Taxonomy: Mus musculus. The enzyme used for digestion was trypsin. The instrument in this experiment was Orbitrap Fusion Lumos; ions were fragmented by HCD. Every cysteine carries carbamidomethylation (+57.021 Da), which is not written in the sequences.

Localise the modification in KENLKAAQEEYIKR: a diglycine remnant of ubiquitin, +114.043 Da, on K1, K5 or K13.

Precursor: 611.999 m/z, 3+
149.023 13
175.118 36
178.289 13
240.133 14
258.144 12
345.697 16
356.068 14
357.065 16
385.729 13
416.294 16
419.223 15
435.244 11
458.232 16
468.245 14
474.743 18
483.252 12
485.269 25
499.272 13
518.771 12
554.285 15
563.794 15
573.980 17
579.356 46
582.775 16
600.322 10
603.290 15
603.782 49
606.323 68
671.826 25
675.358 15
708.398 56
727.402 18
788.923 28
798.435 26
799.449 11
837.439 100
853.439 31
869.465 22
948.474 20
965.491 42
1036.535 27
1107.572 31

K5 bears the modification, and the peptide is KENLK(+114.04)AAQEEYIKR. Modification at K5 explains b4 at 485.269, y12(2+) at 788.923 and y13(2+) at 853.439; modification at K1 does not. Fits K5, not K13: y4 at 579.356, y5 at 708.398 and y6 at 837.439.

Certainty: 0.99
Interpreted peaks: y1 (175.118), b2-H2O (240.133), b2 (258.144), y5-H2O(2+) (345.697), y3 (416.294), y6(2+) (419.223), b7(2+) (435.244), b4-NH3 (468.245), y7-NH3(2+) (474.743), y7(2+) (483.252), b4 (485.269), b8(2+) (499.272), y8(2+) (518.771), y9(2+) (554.285), b9(2+) (563.794), y4 (579.356), prec-NH3(3+) (606.323), y10(2+) (675.358), y5 (708.398), b5 (727.402), y12(2+) (788.923), b6 (798.435), y6 (837.439), y13(2+) (853.439), y7-NH3 (948.474), y7 (965.491), y8 (1036.535), y9 (1107.572)